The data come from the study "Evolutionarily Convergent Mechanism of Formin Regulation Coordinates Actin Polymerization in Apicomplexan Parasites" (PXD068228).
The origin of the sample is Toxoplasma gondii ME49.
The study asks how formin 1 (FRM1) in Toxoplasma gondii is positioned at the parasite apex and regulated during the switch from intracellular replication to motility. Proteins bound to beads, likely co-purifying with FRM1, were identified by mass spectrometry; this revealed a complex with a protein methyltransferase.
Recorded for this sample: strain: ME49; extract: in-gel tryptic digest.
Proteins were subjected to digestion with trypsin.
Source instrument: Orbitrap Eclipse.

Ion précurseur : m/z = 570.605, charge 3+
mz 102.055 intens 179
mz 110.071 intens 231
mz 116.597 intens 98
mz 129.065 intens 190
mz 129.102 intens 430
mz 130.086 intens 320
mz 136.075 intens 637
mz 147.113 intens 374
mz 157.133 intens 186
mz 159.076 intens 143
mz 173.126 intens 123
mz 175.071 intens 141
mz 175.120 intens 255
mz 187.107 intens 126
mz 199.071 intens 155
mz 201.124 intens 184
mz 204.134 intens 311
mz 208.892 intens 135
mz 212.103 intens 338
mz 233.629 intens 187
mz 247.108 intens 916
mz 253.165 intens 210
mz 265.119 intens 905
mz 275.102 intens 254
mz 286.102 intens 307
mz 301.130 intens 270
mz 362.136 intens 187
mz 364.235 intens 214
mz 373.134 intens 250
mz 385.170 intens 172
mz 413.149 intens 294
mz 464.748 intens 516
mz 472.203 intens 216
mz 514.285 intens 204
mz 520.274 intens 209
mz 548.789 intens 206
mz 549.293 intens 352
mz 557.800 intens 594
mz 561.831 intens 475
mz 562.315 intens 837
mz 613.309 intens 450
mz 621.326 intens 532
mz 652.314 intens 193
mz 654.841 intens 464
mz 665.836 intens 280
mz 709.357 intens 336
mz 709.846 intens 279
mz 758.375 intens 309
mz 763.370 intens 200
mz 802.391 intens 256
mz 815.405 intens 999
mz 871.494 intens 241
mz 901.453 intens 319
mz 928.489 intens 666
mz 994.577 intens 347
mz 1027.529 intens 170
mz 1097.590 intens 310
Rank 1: EYSSESVIGHTSASAGK
Confidence: 0.99
Could also be: none found
Modifications: none | Explained intensity: 54% | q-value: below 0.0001 | Source protein: Nucleolar 12, 25 kDa protein (TGME49_216435, A0A125YYC6) | Organism: Toxoplasma gondii | Stretches of unproven order: E1-Y2, S4-E5, S12-A15
Assigned peaks:
815.405 y9+
265.119 a2+
928.489 y10+
136.075 Imm-Y
557.800 y12++
621.326 y7+
464.748 y10++
613.309 y13-H2O++
129.102 y1-H2O+
147.113 y1+
549.293 y12-NH3++
709.357 y15++
130.086 y1-NH3+
204.134 y2+
758.375 y8+
665.836 y14++
275.102 b2-H2O+
110.071 Imm-H
520.274 y6+
548.789 y12-H2O++
514.285 y11++
129.065 AG internal
362.136 b3-H2O+
102.055 a1+
159.076 SA internal
175.071 SS internal
187.107 y2-NH3+